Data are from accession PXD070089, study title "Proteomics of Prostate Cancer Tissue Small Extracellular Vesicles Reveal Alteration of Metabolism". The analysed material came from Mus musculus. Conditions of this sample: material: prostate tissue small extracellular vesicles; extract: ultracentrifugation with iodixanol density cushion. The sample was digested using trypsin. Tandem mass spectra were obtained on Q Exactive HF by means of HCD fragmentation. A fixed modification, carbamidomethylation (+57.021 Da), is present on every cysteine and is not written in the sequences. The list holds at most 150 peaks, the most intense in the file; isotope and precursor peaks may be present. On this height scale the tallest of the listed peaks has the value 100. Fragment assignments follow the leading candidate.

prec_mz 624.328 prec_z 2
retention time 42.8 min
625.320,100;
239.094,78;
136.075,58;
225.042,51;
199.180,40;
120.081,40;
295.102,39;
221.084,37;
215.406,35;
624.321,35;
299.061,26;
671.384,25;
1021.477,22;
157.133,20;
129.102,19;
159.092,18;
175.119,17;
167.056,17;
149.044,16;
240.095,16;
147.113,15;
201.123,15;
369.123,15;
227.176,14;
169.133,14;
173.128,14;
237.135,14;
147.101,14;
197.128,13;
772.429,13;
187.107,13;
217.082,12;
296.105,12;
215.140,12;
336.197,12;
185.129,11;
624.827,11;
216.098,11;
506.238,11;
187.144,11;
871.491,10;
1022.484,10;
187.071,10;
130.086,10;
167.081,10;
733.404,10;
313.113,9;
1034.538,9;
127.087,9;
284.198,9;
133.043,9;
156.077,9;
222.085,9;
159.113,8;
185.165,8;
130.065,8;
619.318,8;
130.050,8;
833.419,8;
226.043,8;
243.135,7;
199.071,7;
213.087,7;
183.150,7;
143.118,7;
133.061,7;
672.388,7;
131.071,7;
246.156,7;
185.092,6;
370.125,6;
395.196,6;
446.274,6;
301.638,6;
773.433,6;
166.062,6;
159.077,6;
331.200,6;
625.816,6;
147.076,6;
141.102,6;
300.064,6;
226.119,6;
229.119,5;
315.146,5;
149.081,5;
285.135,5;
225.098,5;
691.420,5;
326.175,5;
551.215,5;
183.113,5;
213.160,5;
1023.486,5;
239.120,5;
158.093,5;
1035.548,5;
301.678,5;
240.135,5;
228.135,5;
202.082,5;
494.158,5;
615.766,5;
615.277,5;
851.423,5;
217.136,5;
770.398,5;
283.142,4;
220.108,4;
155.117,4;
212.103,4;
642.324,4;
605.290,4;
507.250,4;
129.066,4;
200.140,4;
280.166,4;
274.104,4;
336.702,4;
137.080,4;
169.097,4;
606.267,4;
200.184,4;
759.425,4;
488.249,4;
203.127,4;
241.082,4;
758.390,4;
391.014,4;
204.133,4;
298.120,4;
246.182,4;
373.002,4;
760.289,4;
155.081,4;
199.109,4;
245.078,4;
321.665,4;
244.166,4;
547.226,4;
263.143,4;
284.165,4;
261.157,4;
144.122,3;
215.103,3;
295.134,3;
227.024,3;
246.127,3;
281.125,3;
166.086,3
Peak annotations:
147.11: y1 +K
506.24: y4 +CQA
619.32: y5 +L
833.42: y7 +DV
1021.48: y9 +GM
227.18: b2 +IL
284.20: b3 +G
129.10: y1-H2O
130.09: y1-NH3
200.14: y2-H2O
201.12: y2-NH3
199.18: a2
133.04: C(cam) immonium
200.18: a2+i
1022.48: y9+i
1023.49: y9+2i
Peptide call: ILGMDVLCQAK (85%); else another sequence or form (15%)
Share of listed intensity explained: 13% | Stretches of unproven order: D5-V6, C8-A10